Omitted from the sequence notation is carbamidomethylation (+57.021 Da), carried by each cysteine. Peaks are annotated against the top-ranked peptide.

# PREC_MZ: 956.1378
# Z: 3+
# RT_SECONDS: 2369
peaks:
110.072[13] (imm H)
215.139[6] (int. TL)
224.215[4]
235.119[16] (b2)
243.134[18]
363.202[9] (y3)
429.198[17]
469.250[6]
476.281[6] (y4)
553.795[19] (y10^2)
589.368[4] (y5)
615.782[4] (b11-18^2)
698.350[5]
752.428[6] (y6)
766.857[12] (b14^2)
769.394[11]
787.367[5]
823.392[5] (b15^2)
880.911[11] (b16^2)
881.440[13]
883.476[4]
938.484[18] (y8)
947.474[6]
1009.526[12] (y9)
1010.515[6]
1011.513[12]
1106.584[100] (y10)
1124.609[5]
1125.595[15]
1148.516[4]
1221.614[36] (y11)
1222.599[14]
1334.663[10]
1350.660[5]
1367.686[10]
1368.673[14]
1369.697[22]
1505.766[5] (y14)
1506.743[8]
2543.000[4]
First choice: HPPKDWGDVDTLGNLDPAGEYIISTR [90%]
Chemical formula: C127H192N34O42
Theoretical neutral mass: 2865.3933 Da
Intensity explained: 56%
Bond coverage: 11 of 25
Precursor neutral mass: 2865.392 Da

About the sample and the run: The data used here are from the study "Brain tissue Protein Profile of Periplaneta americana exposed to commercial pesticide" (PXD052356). Source organism: Periplaneta americana. Sample details: material: brain tissue; treatment: commercial pesticide (Laxman Rekha). Protein digestion was performed with trypsin. Instrument: Q Exactive, HCD.